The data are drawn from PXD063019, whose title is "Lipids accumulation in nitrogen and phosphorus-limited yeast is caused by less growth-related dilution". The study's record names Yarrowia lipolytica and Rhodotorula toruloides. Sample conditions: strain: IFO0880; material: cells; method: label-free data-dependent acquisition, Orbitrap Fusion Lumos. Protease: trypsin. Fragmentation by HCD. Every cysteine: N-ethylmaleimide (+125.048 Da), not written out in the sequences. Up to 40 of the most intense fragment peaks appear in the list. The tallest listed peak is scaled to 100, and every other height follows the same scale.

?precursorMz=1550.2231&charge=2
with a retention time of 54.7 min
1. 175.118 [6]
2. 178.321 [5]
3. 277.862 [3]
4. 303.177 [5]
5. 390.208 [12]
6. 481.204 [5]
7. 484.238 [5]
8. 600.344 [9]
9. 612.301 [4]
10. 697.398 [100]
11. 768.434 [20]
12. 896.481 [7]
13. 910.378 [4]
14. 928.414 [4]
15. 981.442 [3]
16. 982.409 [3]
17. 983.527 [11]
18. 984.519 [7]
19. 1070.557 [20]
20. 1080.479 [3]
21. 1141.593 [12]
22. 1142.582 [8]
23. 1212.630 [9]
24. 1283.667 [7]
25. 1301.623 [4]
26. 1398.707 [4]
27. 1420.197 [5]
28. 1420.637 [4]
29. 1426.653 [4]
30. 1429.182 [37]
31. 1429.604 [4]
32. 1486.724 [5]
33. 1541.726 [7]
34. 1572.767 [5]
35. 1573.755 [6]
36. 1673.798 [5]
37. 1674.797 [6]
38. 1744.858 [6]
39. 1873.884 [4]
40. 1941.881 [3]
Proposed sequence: ENPSALDNSAVEQATSSDAAASSQAPPLSQR
Confidence: secure, 99%
PTMs: none
Molecular formula: C125H203N39O53
From protein: AMP deaminase (FGENESH: predicted gene_16.110, A0A0K3CQE8)
Protein's organism: Rhodotorula toruloides
Precursor neutral mass: 3098.432 Da
Stretches of unproven order: E1-L6, D7-Q13, P27-L28
Ion assignments: 175.118 is y1, 303.177 is y2, 390.208 is y3, 600.344 is y5, 697.398 is y6, 768.434 is y7, 896.481 is y8, 983.527 is y9, 1070.557 is y10, 1141.593 is y11, 1212.630 is y12, 1283.667 is y13, 1398.707 is y14, 1572.767 is y16, 1673.798 is y17, 1744.858 is y18, 612.301 is b6, 1426.653 is b14, 481.204 is b5-H2O, 910.378 is b9-H2O, 982.409 is b10-NH3, 1080.479 is b11-H2O, 1541.726 is parent-NH3++, 484.238 is internal-PSALD, 1674.797 is y17 13C